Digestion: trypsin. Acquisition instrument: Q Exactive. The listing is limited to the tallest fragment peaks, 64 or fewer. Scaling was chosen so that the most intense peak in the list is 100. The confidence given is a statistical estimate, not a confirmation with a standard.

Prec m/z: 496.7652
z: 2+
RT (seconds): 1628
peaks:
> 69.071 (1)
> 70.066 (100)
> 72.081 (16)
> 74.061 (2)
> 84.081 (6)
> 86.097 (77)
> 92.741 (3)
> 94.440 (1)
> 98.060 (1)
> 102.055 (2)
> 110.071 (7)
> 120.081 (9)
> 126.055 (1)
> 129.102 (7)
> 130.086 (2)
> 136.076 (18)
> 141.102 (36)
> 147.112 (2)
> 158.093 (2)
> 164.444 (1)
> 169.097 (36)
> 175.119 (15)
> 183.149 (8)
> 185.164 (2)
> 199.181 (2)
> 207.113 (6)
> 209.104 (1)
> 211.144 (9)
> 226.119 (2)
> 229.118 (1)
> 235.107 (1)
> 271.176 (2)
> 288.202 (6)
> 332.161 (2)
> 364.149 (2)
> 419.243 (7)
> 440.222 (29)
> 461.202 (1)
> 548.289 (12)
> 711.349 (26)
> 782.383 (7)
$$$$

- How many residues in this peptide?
  Peptide length = 8 residues.

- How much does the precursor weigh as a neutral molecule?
  Evaluating 2 × (m/z − 1.00728) gives 991.516 Da.

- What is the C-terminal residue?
  R, that is, arginine.

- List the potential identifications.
  IPAYEMIR
Confidence in the match: 0.99

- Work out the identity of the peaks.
  175.119 y1, 288.202 y2, 419.243 y3, 548.289 y4, 711.349 y5, 782.383 y6, 440.222 y7^2+, 211.144 b2, 158.093 y1-NH3, 271.176 y2-NH3, 183.149 a2, 141.102 int PA-CO, 169.097 int PA, 207.113 int AY-CO, 235.107 int AY, 332.161 int PAY, 364.149 int AYE, 461.202 int PAYE, 70.066 imm. P, 86.097 imm. L/I, 102.055 imm. E, 136.076 imm. Y

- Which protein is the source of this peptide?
  UPF0313 protein YgiQ (ygiQ, Q8ZM03, Salmonella typhimurium), residues 370 to 377; it is shared, with other genes numbering 2.